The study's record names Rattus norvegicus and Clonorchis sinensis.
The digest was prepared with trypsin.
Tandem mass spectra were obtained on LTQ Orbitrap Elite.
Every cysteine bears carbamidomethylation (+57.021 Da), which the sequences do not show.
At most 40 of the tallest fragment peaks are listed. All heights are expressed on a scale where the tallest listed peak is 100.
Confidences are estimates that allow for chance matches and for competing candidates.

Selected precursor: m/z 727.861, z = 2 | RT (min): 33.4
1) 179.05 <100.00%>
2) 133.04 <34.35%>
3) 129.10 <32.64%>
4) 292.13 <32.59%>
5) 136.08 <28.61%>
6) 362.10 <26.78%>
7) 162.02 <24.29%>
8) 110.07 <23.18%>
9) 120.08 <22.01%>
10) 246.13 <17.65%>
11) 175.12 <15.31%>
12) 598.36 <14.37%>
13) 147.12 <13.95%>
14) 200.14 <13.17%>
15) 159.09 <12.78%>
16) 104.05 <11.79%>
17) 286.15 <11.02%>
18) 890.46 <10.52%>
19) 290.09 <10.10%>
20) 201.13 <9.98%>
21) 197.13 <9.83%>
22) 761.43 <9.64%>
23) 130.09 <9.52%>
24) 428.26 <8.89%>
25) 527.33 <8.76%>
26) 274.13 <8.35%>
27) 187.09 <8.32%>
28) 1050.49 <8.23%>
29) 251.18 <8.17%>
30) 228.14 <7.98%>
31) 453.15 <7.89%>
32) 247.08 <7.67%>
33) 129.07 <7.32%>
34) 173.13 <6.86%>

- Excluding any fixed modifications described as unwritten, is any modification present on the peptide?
  The answer is no.

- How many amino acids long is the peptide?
  It has 12 residues.

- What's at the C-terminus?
  Cysteine, symbol C.

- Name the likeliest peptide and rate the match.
  AKLDGLYECILC (prob. 99%)

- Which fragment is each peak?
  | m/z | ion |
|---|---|
| 179.05 | y1 |
| 292.13 | y2 |
| 200.14 | b2 |
| 428.26 | b4 |
| 598.36 | b6 |
| 761.43 | b7 |
| 890.46 | b8 |
| 1050.49 | b9 |
| 274.13 | y2-H2O |
| 453.15 | internal-YEC |
| 133.04 | immonium C(cam) |
| 136.08 | immonium Y |

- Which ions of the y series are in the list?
  y1 and y2.